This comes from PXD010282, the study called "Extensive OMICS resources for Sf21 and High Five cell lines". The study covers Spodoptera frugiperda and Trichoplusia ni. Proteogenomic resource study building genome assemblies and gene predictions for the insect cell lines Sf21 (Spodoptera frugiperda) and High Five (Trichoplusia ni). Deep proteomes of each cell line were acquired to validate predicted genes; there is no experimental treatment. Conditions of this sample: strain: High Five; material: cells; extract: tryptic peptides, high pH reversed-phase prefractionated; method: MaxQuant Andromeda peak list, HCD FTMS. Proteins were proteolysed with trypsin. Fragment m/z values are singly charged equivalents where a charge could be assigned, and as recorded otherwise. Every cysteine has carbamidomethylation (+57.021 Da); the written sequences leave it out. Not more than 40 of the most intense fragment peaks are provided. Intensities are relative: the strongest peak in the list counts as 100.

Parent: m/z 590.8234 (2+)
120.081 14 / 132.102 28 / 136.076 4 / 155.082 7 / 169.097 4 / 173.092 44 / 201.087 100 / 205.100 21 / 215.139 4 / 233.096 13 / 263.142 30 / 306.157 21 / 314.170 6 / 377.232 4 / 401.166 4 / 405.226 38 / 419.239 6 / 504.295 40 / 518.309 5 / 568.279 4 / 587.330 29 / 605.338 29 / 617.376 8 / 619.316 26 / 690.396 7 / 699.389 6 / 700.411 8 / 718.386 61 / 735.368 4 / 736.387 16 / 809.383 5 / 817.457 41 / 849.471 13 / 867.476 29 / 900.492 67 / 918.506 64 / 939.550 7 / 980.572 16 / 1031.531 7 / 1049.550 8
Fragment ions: 132.102 is y1, 169.097 is int. PA, 173.092 is a2, 201.087 is b2, 205.100 is int. TM-CO, 233.096 is int. TM, 263.142 is y2, 306.157 is int. PAH, 314.170 is b3, 405.226 is int. PAHV, 419.239 is int. LPAH, 504.295 is int. PAHVV, 605.338 is int. PAHVVT, 619.316 is b6, 690.396 is a7, 699.389 is y6, 718.386 is b7, 817.457 is b8, 849.471 is y8-H2O, 867.476 is y8, 900.492 is b9-H2O, 918.506 is b9, 980.572 is y9, 1031.531 is b10-H2O, 1049.550 is b10
Proposed sequence: AELPAHVVTML (prob. 99%)
PTMs: none
Elemental formula: C53H89N13O15S
Calculated monoisotopic mass: 1179.6322 Da
Precursor error: +0.1 ppm
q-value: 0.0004